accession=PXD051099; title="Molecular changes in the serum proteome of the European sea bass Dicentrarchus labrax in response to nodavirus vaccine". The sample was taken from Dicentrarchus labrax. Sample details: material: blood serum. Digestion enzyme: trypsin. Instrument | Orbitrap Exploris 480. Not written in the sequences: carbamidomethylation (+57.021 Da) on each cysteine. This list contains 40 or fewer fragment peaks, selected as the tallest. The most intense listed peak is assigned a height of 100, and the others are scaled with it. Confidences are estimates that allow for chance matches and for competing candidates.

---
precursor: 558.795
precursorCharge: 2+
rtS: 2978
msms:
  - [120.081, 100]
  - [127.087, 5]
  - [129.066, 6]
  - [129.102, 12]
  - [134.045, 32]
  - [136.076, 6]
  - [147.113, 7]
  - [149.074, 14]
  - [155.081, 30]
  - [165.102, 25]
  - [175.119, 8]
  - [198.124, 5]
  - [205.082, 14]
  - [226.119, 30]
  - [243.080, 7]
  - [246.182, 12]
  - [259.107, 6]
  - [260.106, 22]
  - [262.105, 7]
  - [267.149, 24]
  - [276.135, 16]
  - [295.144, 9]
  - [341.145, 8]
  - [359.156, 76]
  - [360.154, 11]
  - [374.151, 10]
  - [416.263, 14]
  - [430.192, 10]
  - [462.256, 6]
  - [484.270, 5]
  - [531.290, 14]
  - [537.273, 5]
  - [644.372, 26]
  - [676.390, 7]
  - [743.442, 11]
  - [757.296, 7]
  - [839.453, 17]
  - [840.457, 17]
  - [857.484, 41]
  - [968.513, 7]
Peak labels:
175.119 y1
243.080 b2-NH3
260.106 b2
374.151 b3
416.263 y4
484.270 y9-H2O++
531.290 y5
644.372 y6
743.442 y7
840.457 y8-NH3
857.484 y8
968.513 y9-NH3
Rank 1: MQNVIDGLAR
Match probability: 0.99
Modifications: none
Backbone bonds with an ion: 6 of 9
Protein match: Apolipoprotein Ba (apoba, A0A8C4DSJ0)
Observed mass: 1115.575 Da
Stretches of unproven order: M1-Q2, G7-A9